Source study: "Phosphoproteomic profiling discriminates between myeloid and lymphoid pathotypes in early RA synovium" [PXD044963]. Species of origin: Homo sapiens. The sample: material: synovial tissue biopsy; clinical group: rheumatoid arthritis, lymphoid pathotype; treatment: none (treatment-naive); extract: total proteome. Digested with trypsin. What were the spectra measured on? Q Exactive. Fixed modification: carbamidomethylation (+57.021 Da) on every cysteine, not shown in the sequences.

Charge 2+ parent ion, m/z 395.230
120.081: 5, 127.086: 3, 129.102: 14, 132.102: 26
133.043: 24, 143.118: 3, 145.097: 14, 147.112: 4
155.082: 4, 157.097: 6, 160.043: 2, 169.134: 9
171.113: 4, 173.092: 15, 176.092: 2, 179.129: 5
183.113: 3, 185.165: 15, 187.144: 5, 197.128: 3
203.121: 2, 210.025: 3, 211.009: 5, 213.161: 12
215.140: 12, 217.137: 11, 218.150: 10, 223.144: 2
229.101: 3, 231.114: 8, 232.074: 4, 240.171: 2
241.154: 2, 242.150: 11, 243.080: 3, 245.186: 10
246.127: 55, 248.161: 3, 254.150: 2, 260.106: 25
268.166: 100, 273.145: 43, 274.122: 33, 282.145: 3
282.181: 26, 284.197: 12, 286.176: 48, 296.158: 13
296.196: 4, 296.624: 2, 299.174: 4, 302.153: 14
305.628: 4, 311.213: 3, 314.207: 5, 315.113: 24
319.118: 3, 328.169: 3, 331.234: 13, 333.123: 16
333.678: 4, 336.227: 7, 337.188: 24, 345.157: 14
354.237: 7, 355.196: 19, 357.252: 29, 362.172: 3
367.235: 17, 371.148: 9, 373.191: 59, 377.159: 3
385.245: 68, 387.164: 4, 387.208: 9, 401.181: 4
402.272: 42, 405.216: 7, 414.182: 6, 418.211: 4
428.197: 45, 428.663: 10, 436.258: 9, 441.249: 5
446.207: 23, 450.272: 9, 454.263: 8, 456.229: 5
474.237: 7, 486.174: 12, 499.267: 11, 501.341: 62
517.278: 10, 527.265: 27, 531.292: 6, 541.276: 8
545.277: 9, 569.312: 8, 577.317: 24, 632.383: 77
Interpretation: ATLVCLI
How sure: very likely, 90%
Lower-ranked matches: none close
Formula: C35H64N8O10S
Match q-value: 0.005
Precursor neutral mass: 788.445 Da
Fragment matches: 132.102 y(1), 245.186 y(2), 405.216 y(3), 173.092 b(2), 286.176 b(3), 385.245 b(4), 545.277 b(5), 387.208 y(3)-H2O, 155.082 b(2)-H2O, 268.166 b(3)-H2O, 367.235 b(4)-H2O, 527.265 b(5)-H2O, 145.097 a(2), 357.252 a(4), 517.278 a(5), 296.196 internal TLV-H2O, 314.207 internal TLV, 373.191 internal LVC, 474.237 internal TLVC, 133.043 Imm-C(cam)